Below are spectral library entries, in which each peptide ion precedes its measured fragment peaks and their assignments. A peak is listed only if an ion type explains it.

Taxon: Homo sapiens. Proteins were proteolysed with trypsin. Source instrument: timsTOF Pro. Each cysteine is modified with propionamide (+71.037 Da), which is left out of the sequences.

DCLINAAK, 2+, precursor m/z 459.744
• 218.151 — 60 (y2),
• 228.137 — 95 (internal-IN),
• 257.127 — 88 (internal-NAA),
• 262.087 — 308 (a2),
• 289.189 — 237 (y3),
• 290.083 — 153 (b2),
• 299.171 — 152 (internal-INA),
• 341.218 — 153 (internal-LIN),
• 370.210 — 40 (internal-INAA),
• 386.203 — 106 (y4-NH3),
• 401.224 — 26 (internal-CLI),
• 403.168 — 83 (b3),
• 403.230 — 717 (y4),
• 412.255 — 126 (internal-LINA),
• 499.288 — 44 (y5-NH3),
• 515.271 — 20 (internal-CLIN),
• 516.316 — 999 (y5),
• 629.399 — 871 (y6),
• 803.441 — 39 (y7)
Confidence in the match: secure, 99%

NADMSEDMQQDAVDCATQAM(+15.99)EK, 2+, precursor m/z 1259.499
• 423.192 — 393 (y3),
• 432.154 — 478 (b4),
• 494.227 — 93 (y4),
• 622.282 — 535 (y5),
• 745.253 — 357 (b7-H2O),
• 763.259 — 350 (b7),
• 1083.444 — 350 (y9),
• 1084.453 — 350 (y9+i),
• 1150.400 — 442 (b10),
• 1202.495 — 364 (y21^2),
• 1250.505 — 999 (p-H2O^2),
• 1265.460 — 93 (b11),
• 1336.466 — 357 (b12),
• 1435.542 — 293 (b13),
• 1550.602 — 171 (b14)
Confidence in the match: secure, 99%